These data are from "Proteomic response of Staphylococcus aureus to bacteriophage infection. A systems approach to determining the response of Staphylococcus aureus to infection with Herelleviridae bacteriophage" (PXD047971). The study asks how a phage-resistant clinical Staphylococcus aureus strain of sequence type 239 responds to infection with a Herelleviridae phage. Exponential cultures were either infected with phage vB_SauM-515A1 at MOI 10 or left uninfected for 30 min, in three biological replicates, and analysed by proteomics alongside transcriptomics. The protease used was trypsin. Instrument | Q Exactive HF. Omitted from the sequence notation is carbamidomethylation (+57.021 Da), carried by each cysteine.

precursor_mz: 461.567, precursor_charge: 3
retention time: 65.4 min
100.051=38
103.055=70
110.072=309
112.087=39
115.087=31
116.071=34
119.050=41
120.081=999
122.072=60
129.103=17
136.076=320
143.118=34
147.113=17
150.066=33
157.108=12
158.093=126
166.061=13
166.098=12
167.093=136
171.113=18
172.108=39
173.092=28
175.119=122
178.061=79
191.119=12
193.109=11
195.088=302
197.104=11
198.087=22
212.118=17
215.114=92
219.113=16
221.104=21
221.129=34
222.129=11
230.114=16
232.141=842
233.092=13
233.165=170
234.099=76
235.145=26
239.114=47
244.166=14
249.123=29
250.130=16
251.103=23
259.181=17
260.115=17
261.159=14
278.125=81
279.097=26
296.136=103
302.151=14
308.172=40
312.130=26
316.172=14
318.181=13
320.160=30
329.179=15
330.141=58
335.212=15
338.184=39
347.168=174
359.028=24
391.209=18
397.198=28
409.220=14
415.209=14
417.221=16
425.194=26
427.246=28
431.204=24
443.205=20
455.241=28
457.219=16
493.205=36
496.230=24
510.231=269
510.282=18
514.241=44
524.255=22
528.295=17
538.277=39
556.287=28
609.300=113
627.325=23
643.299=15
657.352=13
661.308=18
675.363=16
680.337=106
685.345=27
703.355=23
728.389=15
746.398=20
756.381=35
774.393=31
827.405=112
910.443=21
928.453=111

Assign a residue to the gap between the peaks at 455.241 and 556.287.
Here the gap is 101.046, a match for threonine (T) with its residue mass of 101.048.

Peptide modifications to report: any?
No reportable modification.

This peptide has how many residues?
12 amino acid residues.

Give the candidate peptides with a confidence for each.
{"FIGHTFAVYDGR": 0.99}

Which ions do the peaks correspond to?
175.119: y1
232.141: y2
347.168: y3
510.231: y4
609.300: y5
680.337: y6
827.405: y7
928.453: y8
261.159: b2
318.181: b3
455.241: b4
556.287: b5
703.355: b6
774.393: b7
157.108: y1-H2O
158.093: y1-NH3
215.114: y2-NH3
330.141: y3-NH3
493.205: y4-NH3
910.443: y8-H2O
524.255: y9-H2O(2+)
538.277: b5-H2O
685.345: b6-H2O
756.381: b7-H2O
233.165: a2
427.246: a4
528.295: a5
675.363: a6
746.398: a7
143.118: internal IG-CO
167.093: internal GH-CO
171.113: internal IG
191.119: internal FA-CO
195.088: internal GH
219.113: internal FA
221.104: internal HT-H2O
221.129: internal TF-CO
239.114: internal HT
249.123: internal TF
251.103: internal YD-CO
278.125: internal GHT-H2O
279.097: internal YD
296.136: internal GHT
302.151: internal TFA-H2O
308.172: internal IGH
320.160: internal TFA
409.220: internal IGHT
443.205: internal GHTF
457.219: internal HTFA
110.072: immonium H
112.087: immonium R-NH3
120.081: immonium F
136.076: immonium Y

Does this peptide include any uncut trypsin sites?
No missed cleavages.

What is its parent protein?
Small ribosomal subunit protein uS19 (rpsS, P66493), residues 44 to 55.

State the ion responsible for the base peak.
That's immonium F at m/z 120.081, in other words the immonium ion of phenylalanine.